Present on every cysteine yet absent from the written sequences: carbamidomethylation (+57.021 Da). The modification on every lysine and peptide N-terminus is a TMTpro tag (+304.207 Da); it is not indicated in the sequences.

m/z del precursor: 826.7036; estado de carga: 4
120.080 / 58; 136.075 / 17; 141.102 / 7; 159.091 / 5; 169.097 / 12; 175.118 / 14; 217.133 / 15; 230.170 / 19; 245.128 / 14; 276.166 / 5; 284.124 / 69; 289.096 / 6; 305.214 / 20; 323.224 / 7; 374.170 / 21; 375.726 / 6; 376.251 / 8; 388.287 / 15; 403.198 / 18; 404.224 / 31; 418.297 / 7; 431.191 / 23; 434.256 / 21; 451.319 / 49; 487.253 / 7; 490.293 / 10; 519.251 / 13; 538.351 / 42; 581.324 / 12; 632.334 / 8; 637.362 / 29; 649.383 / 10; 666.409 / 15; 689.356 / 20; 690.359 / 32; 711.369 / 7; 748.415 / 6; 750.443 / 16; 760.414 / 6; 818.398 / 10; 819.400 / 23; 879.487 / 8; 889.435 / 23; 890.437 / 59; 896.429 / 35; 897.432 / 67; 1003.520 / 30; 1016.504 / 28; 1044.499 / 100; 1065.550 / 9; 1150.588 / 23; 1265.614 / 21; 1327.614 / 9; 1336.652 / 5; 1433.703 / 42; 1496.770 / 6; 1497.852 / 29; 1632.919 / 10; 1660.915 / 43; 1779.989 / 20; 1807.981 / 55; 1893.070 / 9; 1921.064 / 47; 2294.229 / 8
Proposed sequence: ANFIEADKYFLPFELACQSK
Estimated probability: 99%
Formula: C135[13C]21H238N28[15N]6O41S
Monoisotopic mass: 3302.7831 Da
Error: +0.7 ppm
Share of listed intensity explained: 39%
Bonds covered: 14 of 19
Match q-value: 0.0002
Observed mass: 3302.785 Da
Residues the ladder does not order: A6-D7, P12-E14, L15-C17
Labelled peaks:
mz,ion
120.08,imm(F)
136.08,imm(Y)
305.21,whole tag
374.17,int. PFE
376.25,b1
451.32,y1
487.25,int. LPFE
490.29,b2
538.35,y2
637.36,b3
649.38,y3-NH3
666.41,y3
748.42,int. EADK
750.44,b4
879.49,b5
1065.55,b7
1497.85,b8
1632.92,a9
1660.92,b9
1779.99,a10
1807.98,b10
1893.07,a11
1921.06,b11
2294.23,b14
Likely also present: EFEDAFPADFIAEGIDQTR/3 at m/z 825.74, with y1 175.12, y2 276.17, y3 404.22, y4 519.25, b2 581.32, y5 632.33, y6 689.36, y7 818.40, y8 889.44, b5 896.43

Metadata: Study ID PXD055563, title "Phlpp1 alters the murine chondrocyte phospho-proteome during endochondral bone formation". Sample source (organism): Mus musculus. The protease here was trypsin. These spectra were measured on Orbitrap Fusion Lumos.